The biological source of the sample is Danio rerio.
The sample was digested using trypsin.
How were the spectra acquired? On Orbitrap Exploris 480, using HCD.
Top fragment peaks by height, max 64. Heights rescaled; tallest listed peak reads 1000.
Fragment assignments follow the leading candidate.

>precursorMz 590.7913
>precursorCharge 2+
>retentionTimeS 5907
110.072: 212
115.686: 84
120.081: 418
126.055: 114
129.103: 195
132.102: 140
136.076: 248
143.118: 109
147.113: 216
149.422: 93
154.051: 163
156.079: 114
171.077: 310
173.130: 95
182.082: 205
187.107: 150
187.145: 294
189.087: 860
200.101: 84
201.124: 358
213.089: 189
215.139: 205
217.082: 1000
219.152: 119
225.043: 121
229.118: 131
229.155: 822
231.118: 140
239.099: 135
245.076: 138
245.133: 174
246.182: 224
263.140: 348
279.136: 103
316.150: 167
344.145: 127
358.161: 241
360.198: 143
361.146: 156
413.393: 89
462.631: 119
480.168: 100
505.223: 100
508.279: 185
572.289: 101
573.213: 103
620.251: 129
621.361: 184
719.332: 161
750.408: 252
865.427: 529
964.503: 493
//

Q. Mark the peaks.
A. y1 +K = 147.113 | y2 +V = 246.182 | y4 +FD = 508.279 | y5 +L = 621.361 | y6 +E = 750.408 | y7 +D = 865.427 | y8 +V = 964.503 | b2 +SE = 217.082 | b3 +V = 316.150 | y1-18 = 129.103 | y2-17 = 229.155 | a2 = 189.087 | internal EV-28 = 201.124 | internal EV = 229.118 | internal DE = 245.076 | internal EVD = 344.145 | internal DEL = 358.161 | Imm-F = 120.081

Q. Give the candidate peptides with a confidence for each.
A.
1) SEVDELFDVK [0.99]